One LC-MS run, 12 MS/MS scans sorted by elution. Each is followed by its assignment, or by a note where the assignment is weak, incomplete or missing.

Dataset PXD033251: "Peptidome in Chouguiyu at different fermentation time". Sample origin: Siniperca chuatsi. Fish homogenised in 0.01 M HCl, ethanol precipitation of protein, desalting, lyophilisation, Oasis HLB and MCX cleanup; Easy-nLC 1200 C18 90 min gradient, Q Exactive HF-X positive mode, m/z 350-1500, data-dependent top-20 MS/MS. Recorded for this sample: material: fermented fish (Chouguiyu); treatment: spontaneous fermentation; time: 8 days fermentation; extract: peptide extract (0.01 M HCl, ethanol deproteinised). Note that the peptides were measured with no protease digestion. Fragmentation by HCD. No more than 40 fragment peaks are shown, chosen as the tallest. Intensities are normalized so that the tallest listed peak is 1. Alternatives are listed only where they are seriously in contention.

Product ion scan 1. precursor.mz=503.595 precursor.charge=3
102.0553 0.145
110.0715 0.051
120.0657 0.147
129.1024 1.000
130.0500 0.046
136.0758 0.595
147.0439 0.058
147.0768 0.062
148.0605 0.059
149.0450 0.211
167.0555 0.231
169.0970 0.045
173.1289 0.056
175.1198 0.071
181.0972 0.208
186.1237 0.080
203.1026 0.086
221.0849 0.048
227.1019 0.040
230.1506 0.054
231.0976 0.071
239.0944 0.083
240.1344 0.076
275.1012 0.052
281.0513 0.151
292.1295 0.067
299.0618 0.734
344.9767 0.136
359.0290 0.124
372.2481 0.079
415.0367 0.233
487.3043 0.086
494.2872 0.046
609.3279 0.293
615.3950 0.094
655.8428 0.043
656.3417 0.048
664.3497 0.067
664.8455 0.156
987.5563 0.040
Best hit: YQTEEDKKNVVR 99%
Formula: C64H105N19O23
Bond coverage: 6 of 11
Assigned peaks: 102.0553 imm(E); 136.0758 imm(Y); 175.1198 y1; 275.1012 b2-NH3; 292.1295 b2; 372.2481 y6^2; 487.3043 y4; 494.2872 y8^2; 609.3279 y10^2; 615.3950 y5; 664.3497 y11-H2O^2; 664.8455 y11-NH3^2; 987.5563 y8

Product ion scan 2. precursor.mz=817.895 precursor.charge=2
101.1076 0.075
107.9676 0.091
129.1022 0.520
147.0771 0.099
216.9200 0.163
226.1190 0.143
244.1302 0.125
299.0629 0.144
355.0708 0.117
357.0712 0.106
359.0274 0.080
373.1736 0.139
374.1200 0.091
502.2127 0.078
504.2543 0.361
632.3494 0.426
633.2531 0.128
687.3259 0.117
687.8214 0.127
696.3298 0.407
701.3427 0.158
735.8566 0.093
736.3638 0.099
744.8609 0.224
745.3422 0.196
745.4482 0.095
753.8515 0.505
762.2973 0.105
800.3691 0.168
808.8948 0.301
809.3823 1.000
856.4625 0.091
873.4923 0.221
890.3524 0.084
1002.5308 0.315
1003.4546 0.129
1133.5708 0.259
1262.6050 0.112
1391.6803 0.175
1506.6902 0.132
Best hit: KDEEMEQIKRNSQ 99%
Formula: C65H111N21O26S
Bond coverage: 11 of 12
Assigned peaks: 101.1076 a1; 147.0771 y1; 226.1190 b2-H2O; 244.1302 b2; 373.1736 b3; 374.1200 int. DEE; 502.2127 b4; 504.2543 y4; 632.3494 y5; 633.2531 b5; 687.3259 y11-H2O^2; 687.8214 y11-NH3^2; 696.3298 y11^2; 701.3427 b11^2; 735.8566 b12-H2O^2; 736.3638 b12-H2O^2 iso1; 744.8609 b12^2; 745.3422 y12-NH3^2; 753.8515 y12^2; 762.2973 b6; 808.8948 precursor-H2O^2; 809.3823 precursor-NH3^2; 856.4625 y7-NH3; 873.4923 y7; 890.3524 b7; 1002.5308 y8; 1003.4546 b8; 1133.5708 y9; 1262.6050 y10; 1391.6803 y11; 1506.6902 y12

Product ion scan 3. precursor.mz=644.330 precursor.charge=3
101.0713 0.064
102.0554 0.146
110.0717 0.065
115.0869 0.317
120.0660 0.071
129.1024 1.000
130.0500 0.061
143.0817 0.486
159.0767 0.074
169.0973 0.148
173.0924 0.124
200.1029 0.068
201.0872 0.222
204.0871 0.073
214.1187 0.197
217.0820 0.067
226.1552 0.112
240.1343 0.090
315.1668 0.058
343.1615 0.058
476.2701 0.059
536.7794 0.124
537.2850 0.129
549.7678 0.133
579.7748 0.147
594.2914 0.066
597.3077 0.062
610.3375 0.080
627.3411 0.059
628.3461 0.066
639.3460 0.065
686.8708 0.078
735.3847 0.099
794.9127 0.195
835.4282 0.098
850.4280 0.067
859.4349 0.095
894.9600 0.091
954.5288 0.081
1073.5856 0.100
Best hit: AAAESEGNKPSADKVKEVT 90%
Formula: C80H135N23O32
Bond coverage: 7 of 18
Assigned peaks: 102.0554 y1-H2O; 115.0869 a2; 120.0660 y1; 143.0817 b2; 214.1187 b3; 315.1668 a4; 343.1615 b4; 476.2701 y4; 686.8708 y13^2; 794.9127 y15^2; 850.4280 y16-H2O^2; 859.4349 y16^2; 894.9600 y17^2; 1073.5856 y10

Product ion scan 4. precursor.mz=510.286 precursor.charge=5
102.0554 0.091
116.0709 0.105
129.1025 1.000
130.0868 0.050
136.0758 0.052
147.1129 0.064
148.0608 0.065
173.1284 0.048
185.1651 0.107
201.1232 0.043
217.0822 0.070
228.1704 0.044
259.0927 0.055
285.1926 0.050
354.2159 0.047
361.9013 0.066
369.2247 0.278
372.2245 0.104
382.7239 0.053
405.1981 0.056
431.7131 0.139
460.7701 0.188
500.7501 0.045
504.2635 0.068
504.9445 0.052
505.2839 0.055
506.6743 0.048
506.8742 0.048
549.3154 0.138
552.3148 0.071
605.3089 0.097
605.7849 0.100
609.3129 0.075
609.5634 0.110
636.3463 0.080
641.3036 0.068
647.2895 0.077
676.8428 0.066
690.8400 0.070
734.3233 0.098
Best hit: LVKKEGGKATVETDTGKTVTVKEE 60% / another sequence or form 40%
Assigned peaks: 102.0554 imm(E); 148.0608 y1; 185.1651 a2; 259.0927 y2-H2O; 405.1981 y3; 504.2635 y4; 506.6743 precursor-H2O^5; 506.8742 precursor-NH3^5; 605.3089 y5

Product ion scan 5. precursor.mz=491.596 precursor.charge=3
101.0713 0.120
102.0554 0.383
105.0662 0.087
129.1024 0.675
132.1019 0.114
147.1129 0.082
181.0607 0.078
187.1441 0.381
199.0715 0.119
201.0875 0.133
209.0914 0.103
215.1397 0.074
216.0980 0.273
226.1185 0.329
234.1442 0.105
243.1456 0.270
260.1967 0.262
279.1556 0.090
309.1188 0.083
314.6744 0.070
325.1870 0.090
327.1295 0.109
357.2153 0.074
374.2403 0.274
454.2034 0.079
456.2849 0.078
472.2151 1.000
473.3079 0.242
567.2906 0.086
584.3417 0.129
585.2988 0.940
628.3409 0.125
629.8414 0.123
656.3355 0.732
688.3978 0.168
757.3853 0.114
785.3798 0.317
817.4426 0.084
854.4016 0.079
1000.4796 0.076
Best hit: ERADIAESQVNKL 99%
Formula: C61H105N19O23
Bond coverage: 8 of 12
Assigned peaks: 101.0713 imm(Q); 102.0554 a1; 132.1019 y1; 201.0875 int. AE; 216.0980 int. SQ; 243.1456 int. NK; 260.1967 y2; 357.2153 y3-NH3; 374.2403 y3; 454.2034 b4-H2O; 456.2849 y4-NH3; 472.2151 b4; 473.3079 y4; 567.2906 b5-H2O; 584.3417 y5-NH3; 585.2988 b5; 628.3409 a6; 656.3355 b6; 688.3978 y6; 757.3853 a7; 785.3798 b7; 817.4426 y7; 854.4016 b8-H2O

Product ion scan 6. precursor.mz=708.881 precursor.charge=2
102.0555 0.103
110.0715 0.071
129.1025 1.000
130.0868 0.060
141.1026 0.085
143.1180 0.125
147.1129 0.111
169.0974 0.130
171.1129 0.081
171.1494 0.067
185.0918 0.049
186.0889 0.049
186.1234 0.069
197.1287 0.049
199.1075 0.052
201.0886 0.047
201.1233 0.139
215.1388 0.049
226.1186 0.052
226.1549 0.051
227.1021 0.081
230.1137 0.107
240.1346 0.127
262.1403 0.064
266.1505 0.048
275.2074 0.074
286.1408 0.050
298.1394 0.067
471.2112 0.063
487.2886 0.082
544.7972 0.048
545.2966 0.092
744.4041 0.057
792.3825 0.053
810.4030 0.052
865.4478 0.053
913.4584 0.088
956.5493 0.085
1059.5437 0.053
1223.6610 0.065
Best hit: TQKTVDGPSGKLW 90%
Formula: C63H101N17O20
Bond coverage: 3 of 12
Assigned peaks: 230.1137 b2; 744.4041 y7; 810.4030 b8-NH3; 1059.5437 y10

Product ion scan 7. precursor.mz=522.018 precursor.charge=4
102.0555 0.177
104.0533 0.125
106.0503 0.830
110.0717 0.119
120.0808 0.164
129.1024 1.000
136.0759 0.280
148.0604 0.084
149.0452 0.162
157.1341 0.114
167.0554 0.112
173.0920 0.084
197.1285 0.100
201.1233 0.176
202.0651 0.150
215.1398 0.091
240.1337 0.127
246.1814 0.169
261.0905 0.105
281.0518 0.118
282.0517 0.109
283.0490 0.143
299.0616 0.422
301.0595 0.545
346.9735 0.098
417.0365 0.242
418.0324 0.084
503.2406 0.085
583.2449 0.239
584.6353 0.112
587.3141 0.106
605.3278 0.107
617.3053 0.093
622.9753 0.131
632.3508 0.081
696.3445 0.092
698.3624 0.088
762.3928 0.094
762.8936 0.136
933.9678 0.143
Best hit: KLEKEKSEYKMEIDDLS 90%
Formula: C90H149N21O33S
Bond coverage: 5 of 16
Assigned peaks: 102.0555 imm(E); 104.0533 imm(M); 106.0503 y1; 136.0759 imm(Y); 201.1233 y2-H2O; 584.6353 b14^3; 622.9753 b15^3; 632.3508 b10^2; 762.3928 b12^2; 762.8936 b12^2 iso1; 933.9678 b15^2

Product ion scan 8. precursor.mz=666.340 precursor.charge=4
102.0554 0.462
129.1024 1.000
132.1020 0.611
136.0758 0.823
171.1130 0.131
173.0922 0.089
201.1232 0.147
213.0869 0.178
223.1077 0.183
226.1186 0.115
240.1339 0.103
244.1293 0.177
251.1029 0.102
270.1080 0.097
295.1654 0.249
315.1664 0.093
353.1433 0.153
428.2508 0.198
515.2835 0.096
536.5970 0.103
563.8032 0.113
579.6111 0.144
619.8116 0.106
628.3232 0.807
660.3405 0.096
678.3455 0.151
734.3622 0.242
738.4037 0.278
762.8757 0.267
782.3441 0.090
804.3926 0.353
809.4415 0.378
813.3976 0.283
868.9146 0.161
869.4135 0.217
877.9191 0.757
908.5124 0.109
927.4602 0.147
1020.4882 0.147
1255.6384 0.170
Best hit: KQKQREEQAEPDGTEVADKISYL 99%
Formula: C113H184N32O42
Bond coverage: 12 of 22
Assigned peaks: 102.0554 imm(E); 132.1020 y1; 136.0758 imm(Y); 171.1130 int. VA; 201.1232 int. IS; 213.0869 int. PD; 223.1077 int. SY-CO; 240.1339 b2-NH3; 244.1293 int. DK; 251.1029 int. SY; 270.1080 int. PDG; 295.1654 y2; 315.1664 int. ADK; 428.2508 int. ADKI; 563.8032 b9^2; 619.8116 b10-NH3^2; 628.3232 b10^2; 734.3622 b12^2; 738.4037 y6; 762.8757 b13^2; 804.3926 y15^2; 809.4415 y7; 813.3976 b14^2; 868.9146 b15-H2O^2; 869.4135 b15-NH3^2; 877.9191 b15^2; 908.5124 y8; 927.4602 b16^2; 1020.4882 b18^2; 1255.6384 b10

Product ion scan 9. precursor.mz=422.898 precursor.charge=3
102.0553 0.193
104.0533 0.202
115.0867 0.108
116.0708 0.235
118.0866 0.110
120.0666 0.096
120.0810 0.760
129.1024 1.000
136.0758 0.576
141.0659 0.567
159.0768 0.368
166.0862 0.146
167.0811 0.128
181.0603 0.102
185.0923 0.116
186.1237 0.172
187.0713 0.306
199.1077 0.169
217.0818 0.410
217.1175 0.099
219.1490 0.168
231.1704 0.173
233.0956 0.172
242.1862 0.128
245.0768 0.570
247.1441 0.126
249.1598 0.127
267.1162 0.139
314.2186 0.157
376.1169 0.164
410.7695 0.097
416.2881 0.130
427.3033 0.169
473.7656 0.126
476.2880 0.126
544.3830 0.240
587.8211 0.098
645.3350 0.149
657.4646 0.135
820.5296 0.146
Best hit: ADEMYLKGKLV 99%
Formula: C57H95N13O17S
Bond coverage: 8 of 10
Assigned peaks: 102.0553 imm(E); 104.0533 imm(M); 118.0866 y1; 136.0758 imm(Y); 159.0768 a2; 187.0713 b2; 231.1704 y2; 314.2186 int. KGK; 376.1169 int. DEM; 410.7695 y7^2; 416.2881 y4; 427.3033 int. LKGK; 476.2880 y8^2; 544.3830 y5; 657.4646 y6; 820.5296 y7

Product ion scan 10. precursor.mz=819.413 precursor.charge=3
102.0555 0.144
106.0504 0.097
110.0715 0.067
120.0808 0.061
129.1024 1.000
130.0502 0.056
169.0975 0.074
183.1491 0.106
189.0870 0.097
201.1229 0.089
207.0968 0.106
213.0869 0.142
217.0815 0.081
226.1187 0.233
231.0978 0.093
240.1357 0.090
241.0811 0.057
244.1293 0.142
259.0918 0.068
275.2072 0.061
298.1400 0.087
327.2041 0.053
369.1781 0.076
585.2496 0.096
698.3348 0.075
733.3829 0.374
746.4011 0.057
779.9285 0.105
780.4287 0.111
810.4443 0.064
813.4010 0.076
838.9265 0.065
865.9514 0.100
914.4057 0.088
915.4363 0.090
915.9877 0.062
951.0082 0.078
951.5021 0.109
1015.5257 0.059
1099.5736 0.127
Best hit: EEPAEAVGDWRKNIEDKADRK 90%
Formula: C104H166N32O37
Bond coverage: 5 of 20
Assigned peaks: 102.0555 a1; 129.1024 y1-H2O; 231.0978 a2; 241.0811 b2-H2O; 259.0918 b2; 733.3829 y19^3; 779.9285 y12^2; 780.4287 y12^2 iso1; 813.4010 precursor-H2O^3; 865.9514 y14^2; 951.0082 y16^2; 951.5021 y16^2 iso1; 1015.5257 y17^2; 1099.5736 y19^2

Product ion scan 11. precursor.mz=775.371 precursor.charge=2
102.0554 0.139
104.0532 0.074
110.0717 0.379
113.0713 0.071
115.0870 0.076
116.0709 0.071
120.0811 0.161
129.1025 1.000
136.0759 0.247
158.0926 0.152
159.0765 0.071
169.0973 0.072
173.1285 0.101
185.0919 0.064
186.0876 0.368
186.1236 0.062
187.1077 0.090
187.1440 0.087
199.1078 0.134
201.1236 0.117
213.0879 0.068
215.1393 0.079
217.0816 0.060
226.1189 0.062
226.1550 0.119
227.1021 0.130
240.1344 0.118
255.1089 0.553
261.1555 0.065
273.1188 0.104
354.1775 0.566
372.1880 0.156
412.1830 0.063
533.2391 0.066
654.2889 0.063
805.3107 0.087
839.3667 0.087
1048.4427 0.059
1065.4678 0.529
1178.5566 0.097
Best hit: NASVIPEGQFMDNK 99%
Formula: C66H104N18O23S
Bond coverage: 7 of 13
Assigned peaks: 102.0554 imm(E); 104.0532 imm(M); 120.0811 imm(F); 129.1025 y1-H2O; 158.0926 a2; 159.0765 int. AS; 169.0973 int. SV-H2O; 186.0876 b2; 187.1077 int. SV; 199.1078 int. PE-CO; 227.1021 int. PE; 255.1089 b3-H2O; 261.1555 y2; 273.1188 b3; 354.1775 b4-H2O; 372.1880 b4; 412.1830 int. PEGQ; 533.2391 y9^2; 654.2889 y5; 839.3667 y7; 1048.4427 y9-NH3; 1065.4678 y9; 1178.5566 y10

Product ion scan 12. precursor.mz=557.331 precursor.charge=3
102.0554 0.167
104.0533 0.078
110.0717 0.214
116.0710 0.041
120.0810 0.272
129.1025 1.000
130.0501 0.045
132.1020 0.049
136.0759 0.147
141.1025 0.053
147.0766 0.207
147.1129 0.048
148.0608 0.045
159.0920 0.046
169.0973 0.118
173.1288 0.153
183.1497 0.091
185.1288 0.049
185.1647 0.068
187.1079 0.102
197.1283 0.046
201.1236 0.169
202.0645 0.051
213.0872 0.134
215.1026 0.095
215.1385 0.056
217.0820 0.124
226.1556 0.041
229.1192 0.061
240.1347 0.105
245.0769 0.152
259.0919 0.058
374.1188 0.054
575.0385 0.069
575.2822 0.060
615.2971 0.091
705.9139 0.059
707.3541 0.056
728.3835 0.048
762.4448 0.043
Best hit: KEIEDLKIKVVDLAG 90%
Formula: C75H132N18O24
Bond coverage: 4 of 14
Assigned peaks: 102.0554 imm(E); 147.0766 y2; 240.1347 b2-H2O; 615.2971 b5; 705.9139 b12^2; 728.3835 b6